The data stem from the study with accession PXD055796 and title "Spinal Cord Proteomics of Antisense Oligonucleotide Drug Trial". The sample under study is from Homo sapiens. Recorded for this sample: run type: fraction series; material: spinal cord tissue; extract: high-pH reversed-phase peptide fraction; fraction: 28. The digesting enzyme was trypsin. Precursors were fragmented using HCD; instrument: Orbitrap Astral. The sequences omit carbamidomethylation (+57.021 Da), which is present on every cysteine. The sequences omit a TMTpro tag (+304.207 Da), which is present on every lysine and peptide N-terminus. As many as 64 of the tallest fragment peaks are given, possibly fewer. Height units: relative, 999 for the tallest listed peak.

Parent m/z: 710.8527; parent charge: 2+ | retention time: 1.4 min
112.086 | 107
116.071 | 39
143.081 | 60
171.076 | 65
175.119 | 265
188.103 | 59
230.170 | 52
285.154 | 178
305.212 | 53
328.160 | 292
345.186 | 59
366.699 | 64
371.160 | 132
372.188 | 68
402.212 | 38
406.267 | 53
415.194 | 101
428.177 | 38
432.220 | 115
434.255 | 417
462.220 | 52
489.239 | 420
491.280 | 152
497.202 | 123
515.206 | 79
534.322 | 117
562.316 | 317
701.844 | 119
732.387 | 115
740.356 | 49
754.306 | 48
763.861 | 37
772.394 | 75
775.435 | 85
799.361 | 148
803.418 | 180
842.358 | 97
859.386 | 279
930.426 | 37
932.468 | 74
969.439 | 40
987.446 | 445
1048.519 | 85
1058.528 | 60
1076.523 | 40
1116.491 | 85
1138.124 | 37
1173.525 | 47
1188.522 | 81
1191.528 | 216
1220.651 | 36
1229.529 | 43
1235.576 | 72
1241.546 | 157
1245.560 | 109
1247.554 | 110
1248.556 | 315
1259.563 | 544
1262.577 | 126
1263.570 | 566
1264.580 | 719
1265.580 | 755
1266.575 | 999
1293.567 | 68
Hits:
1) EGAP[+15.9949]GAEGSP[+15.9949]GR (0.75)
2) something unlisted (0.25)
Identified fragments: 987.446 y11 | 489.239 y5 | 434.255 b1 | 562.316 b3 | 328.160 y3-NH3 | 859.386 y9 | 175.119 y1 | 803.418 b6 | 491.280 b2 | 701.844 parent-H2O^2 | 534.322 a3 | 432.220 y4 | 732.387 b5 | 112.086 immonium R-NH3 | 415.194 y4-NH3 | 842.358 y9-NH3 | 1048.519 a9 | 515.206 P[+15.9949]GAEGS internal | 932.468 b7 | 1058.528 b9-H2O | 345.186 y3 | 406.267 a1 | 305.212 whole tag | 969.439 y11-H2O | 1076.523 b9 | 428.177 P[+15.9949]GAEG internal | 930.426 y10